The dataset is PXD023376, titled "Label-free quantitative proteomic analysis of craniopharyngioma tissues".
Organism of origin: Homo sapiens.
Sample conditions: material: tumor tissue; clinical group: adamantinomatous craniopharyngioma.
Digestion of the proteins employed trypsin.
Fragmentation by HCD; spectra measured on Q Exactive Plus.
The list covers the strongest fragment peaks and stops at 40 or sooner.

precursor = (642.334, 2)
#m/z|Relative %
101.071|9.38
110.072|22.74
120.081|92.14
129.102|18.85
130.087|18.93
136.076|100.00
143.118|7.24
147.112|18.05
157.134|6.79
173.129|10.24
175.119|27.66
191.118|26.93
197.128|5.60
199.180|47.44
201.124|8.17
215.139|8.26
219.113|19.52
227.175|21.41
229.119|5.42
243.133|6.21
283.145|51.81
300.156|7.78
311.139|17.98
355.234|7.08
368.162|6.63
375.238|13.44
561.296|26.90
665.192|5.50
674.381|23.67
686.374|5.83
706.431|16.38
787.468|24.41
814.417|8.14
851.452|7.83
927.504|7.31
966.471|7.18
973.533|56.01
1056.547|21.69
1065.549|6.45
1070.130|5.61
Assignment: YFGELLADLSR - 99%
Mods: none
Intensity explained: 69%
From protein: Protein POF1B (POF1B, Q8WVV4)
Protein positions: 256-266
Protein's organism: Homo sapiens
Interpreted peaks: 175.119: y_1 +R, 375.238: y_3 +LS, 561.296: y_5 +AD, 674.381: y_6 +L, 787.468: y_7 +L, 973.533: y_9 +GE, 311.139: b_2 +YF, 368.162: b_3 +G, 283.145: a_2, 173.129: LS-CO internal, 199.180: LL-CO internal, 201.124: LS internal, 215.139: EL-CO internal, 227.175: LL internal, 229.119: DL internal, 243.133: EL internal, 300.156: GEL internal, 120.081: immonium F, 136.076: immonium Y